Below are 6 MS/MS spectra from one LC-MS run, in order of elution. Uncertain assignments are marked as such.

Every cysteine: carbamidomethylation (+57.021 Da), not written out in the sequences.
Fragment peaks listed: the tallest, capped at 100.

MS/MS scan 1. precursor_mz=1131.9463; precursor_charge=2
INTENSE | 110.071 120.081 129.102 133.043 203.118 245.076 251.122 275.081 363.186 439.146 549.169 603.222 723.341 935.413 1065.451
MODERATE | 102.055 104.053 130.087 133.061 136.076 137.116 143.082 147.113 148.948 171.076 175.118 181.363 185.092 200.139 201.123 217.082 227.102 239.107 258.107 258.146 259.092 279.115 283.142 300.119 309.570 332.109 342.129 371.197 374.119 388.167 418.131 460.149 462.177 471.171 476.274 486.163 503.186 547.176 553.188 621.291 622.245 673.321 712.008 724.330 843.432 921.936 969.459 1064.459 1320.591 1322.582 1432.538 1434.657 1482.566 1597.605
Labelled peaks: {"935.413": "y8+", "363.186": "y3+", "133.043": "immonium C(cam)", "723.341": "y6+", "251.122": "a2+", "120.081": "immonium F", "129.102": "y1-H2O+", "439.146": "b3+", "1482.566": "y12+", "102.055": "immonium E", "147.113": "y1+", "279.115": "b2+", "553.188": "b4+", "476.274": "y4+", "342.129": "int(EPD)", "300.119": "int(PDS)", "1597.605": "y13+", "1064.459": "y9+", "388.167": "int(CNL)", "258.146": "y2-H2O+", "460.149": "int(PDSC)", "471.171": "int(EEPD)", "130.087": "y1-NH3+", "104.053": "immonium M"}
Peptide call: FMCNLDCQ[Deamidated]EEPDSCISEK
How sure: 98%
Alternatives: -
Precursor error: +8.6 ppm | Observed mass: 2261.878 Da

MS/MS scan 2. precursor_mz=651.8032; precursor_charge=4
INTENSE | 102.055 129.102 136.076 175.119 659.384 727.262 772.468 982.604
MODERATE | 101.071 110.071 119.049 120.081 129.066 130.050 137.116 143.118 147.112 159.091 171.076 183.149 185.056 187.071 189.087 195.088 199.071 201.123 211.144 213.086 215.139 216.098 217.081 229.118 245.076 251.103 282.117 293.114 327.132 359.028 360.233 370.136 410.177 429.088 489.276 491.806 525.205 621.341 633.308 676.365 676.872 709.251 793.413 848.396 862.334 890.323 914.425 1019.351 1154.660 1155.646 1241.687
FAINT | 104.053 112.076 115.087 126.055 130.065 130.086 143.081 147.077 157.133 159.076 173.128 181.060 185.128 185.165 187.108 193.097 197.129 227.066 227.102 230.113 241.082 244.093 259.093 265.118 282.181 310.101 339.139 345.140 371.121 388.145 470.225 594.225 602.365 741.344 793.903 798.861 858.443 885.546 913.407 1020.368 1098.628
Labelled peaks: {"136.076": "immonium Y", "727.262": "b8+", "982.604": "y9+", "659.384": "y6+", "772.468": "y7+", "102.055": "immonium E", "175.119": "y1+", "890.323": "b9+", "525.205": "b6+", "491.806": "y9++", "195.088": "b2+", "110.071": "immonium H", "709.251": "b8-H2O+", "410.177": "b5+", "199.071": "int(N[Deamidated]T-H2O)", "1241.687": "y12+", "360.233": "y3+", "183.149": "int(PL-CO)", "217.081": "int(N[Deamidated]T)", "101.071": "immonium Q", "1154.660": "y11+", "245.076": "int(EN[Deamidated])", "1019.351": "b10+", "213.086": "int(DP)", "189.087": "int(N[Deamidated]T-CO)", "489.276": "y4+", "793.413": "y15++", "187.071": "int(AD)", "211.144": "int(PL)", "676.872": "y13-NH3++", "327.132": "int(N[Deamidated]TQ-H2O)", "216.098": "int(QS)", "129.066": "int(GA)", "293.114": "int(YE)", "862.334": "a9+", "282.117": "b3+", "621.341": "y12++", "676.365": "y13-H2O++", "227.066": "int(EN[Deamidated]-H2O)", "388.145": "int(QSGD)", "265.118": "int(YE-CO)", "885.546": "y8+", "602.365": "y5+", "230.113": "int(TQ)", "159.076": "int(AD-CO)", "345.140": "int(N[Deamidated]TQ)", "339.139": "b4+", "244.093": "int(GAD)", "594.225": "b7-H2O+"}
Peptide call: HGSGADSDYEN[Deamidated]TQSGDPLLGLEGKR
How sure: 60%
Alternatives: HGSGADSDYENTQ[Deamidated]SGDPLLGLEGKR, probability 35%
These differ only in where the modification sits.
Observed mass: 2603.184 Da

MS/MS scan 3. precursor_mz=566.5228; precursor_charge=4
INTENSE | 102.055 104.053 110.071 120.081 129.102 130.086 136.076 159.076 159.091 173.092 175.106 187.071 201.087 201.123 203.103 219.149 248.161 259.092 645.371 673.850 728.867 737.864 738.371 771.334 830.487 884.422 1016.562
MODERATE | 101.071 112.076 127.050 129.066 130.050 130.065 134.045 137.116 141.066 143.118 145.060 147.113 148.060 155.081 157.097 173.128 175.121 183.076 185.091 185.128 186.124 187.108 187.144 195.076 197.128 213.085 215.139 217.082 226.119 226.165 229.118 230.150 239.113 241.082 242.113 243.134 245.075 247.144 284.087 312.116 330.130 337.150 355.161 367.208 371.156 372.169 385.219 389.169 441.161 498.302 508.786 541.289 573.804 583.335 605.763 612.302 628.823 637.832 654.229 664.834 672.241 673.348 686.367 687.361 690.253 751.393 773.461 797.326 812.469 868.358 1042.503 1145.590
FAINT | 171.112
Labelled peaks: {"120.081": "immonium F", "129.102": "y1-H2O+", "102.055": "immonium E", "159.091": "immonium W", "130.086": "y1-NH3+", "110.071": "immonium H", "830.487": "y7+", "248.161": "y2+", "203.103": "b2+", "645.371": "y5+", "738.371": "y12++ isotope", "737.864": "y12++", "728.867": "y12-H2O++", "673.850": "y11++ isotope", "175.106": "a2+", "1016.562": "y8+", "147.113": "y1+", "385.219": "y3+", "673.348": "y11++", "330.130": "int(EAE)", "637.832": "y10++", "367.208": "y3-H2O+", "185.091": "b2-H2O+", "672.241": "b7-H2O+", "312.116": "int(EAE-H2O)", "690.253": "b7+", "389.169": "b4+", "498.302": "y4+", "664.834": "y11-NH3++", "773.461": "y6+", "812.469": "y7-H2O+", "371.156": "b4-H2O+", "508.786": "y8++", "628.823": "y10-H2O++", "1145.590": "y9+", "242.113": "b3-H2O+", "230.150": "y2-H2O+"}
Peptide call: TTGEEN[Deamidated]GVEAEEWGKFLHTK
How sure: 95%
Alternatives: -
Precursor error: +8.0 ppm | Observed mass: 2262.062 Da

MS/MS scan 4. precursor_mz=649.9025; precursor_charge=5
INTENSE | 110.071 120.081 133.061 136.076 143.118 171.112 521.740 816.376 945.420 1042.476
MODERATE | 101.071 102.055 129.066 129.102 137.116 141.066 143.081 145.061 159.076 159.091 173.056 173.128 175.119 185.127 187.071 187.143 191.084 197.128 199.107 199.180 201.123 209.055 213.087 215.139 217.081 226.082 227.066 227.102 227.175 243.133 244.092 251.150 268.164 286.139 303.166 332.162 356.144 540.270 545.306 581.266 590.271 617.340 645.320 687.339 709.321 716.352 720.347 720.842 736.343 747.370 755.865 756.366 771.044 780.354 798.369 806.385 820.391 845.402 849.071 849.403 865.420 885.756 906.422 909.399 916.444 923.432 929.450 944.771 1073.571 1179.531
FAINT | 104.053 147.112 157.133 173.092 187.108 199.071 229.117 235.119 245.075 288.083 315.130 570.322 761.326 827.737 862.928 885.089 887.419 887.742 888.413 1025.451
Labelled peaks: {"1042.476": "y8+", "110.071": "immonium H", "120.081": "immonium F", "143.118": "a2+", "171.112": "b2+", "521.740": "y8++", "816.376": "y6+", "945.420": "y7+", "540.270": "y4+", "175.119": "y1+", "244.092": "int(DQ)", "687.339": "y5+", "590.271": "y9++", "215.139": "int(LT)", "771.044": "y19+++", "101.071": "immonium Q", "102.055": "immonium E", "1179.531": "y9+", "286.139": "b3+", "806.385": "y13++", "187.071": "int(AD)", "849.403": "y21+++ isotope", "581.266": "y9-H2O++", "756.366": "y12++ isotope", "747.370": "y18+++", "187.143": "int(LT-CO)", "197.128": "int(LT-H2O)", "243.133": "int(EL)", "173.056": "int(DG)", "159.076": "int(AD-CO)", "251.150": "int(LH)", "720.842": "y11++ isotope", "720.347": "y11++", "227.102": "int(PE)", "199.107": "int(PE-CO)", "145.061": "int(DG-CO)", "798.369": "y6-H2O+", "906.422": "y23+++", "944.771": "y24+++", "849.071": "y21+++", "755.865": "y12++", "356.144": "int(PEE)", "288.083": "int(DGD)", "235.119": "int(HP)", "104.053": "immonium M", "887.419": "y22+++", "315.130": "int(ADQ)", "862.928": "y14++", "1025.451": "y8-NH3+", "173.092": "int(AT)"}
Peptide call: VADQDGDSM[Oxidation]ATREELTAFLHPEEFPHMR
How sure: 99%
Alternatives: -
Precursor error: +6.4 ppm | Observed mass: 3244.476 Da

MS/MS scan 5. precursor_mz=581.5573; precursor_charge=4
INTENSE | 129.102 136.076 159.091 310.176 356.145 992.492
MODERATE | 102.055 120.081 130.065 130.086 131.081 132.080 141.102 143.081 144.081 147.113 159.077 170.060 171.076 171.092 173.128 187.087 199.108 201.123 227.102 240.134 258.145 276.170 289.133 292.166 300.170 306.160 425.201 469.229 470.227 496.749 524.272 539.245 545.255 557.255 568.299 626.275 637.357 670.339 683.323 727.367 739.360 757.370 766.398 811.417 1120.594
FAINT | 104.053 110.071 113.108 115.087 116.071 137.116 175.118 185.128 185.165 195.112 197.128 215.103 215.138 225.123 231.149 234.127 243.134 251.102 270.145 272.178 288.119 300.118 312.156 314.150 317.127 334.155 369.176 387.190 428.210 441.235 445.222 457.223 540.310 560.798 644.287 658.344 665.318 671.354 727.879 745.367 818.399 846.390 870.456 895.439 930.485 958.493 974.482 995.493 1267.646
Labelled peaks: {"129.102": "y1-H2O+", "992.492": "y8+", "310.176": "y2+", "136.076": "immonium Y", "356.145": "int(PEE)", "120.081": "immonium F", "147.113": "y1+", "683.323": "b6-NH3+", "469.229": "int(PEEL)", "425.201": "y3+", "130.086": "y1-NH3+", "524.272": "y4+", "496.749": "y8++", "102.055": "a1+", "637.357": "y5+", "766.398": "y6+", "568.299": "int(PEELV)", "1120.594": "y9+", "292.166": "y2-H2O+", "560.798": "y9++", "974.482": "y8-H2O+", "895.439": "y7+", "1267.646": "y10+"}
Peptide call: [Acetyl]-SAEKEISLRFKPEELVDYK
How sure: 50%
Alternatives: SAEKEISLRFK[Acetyl]PEELVDYK, probability 35%; something else, probability 15%
These differ only in where the modification sits.
Observed mass: 2322.200 Da

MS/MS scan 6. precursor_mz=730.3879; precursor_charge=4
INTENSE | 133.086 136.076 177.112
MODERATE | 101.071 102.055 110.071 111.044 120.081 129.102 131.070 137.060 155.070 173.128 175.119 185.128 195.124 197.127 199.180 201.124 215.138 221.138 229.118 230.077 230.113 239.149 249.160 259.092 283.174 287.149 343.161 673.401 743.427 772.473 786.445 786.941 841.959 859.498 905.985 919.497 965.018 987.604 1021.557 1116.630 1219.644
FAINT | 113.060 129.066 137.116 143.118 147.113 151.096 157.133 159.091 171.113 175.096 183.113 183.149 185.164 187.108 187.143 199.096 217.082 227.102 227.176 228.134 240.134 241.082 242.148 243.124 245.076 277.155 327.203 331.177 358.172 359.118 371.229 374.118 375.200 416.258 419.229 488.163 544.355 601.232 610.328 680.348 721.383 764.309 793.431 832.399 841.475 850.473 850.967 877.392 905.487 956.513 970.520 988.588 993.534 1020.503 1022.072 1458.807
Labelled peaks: {"136.076": "immonium Y", "249.160": "a2+", "859.498": "y7+", "965.018": "y16++", "102.055": "immonium E", "175.119": "y1+", "841.959": "y14-NH3++", "786.941": "y13++ isotope", "101.071": "immonium Q", "905.985": "y15-NH3++", "987.604": "y8+", "343.161": "int(LND)", "1021.557": "y17++", "786.445": "y13++", "1116.630": "y9+", "673.401": "y5+", "772.473": "y6+", "277.155": "b2+", "488.163": "int(NDEE)", "358.172": "int(TQQ)", "371.229": "int(LEK)", "850.967": "y14++ isotope", "544.355": "y4+", "416.258": "y3+", "956.513": "y16-NH3++", "850.473": "y14++", "877.392": "b7+", "841.475": "y7-H2O+", "359.118": "int(NDE)", "1458.807": "y12+", "374.118": "int(DEE)", "764.309": "b6+", "721.383": "y12-NH3++", "905.487": "y15-H2O++"}
Peptide call: YLNDEELITQQLNDLEKSVEKIQR
How sure: 99%
Alternatives: -
Precursor error: +6.6 ppm | Observed mass: 2917.522 Da

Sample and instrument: Species of origin: Homo sapiens. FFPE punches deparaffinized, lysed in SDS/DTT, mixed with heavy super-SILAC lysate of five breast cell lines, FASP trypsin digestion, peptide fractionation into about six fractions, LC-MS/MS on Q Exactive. The digesting enzyme was trypsin. The fragmentation method was HCD.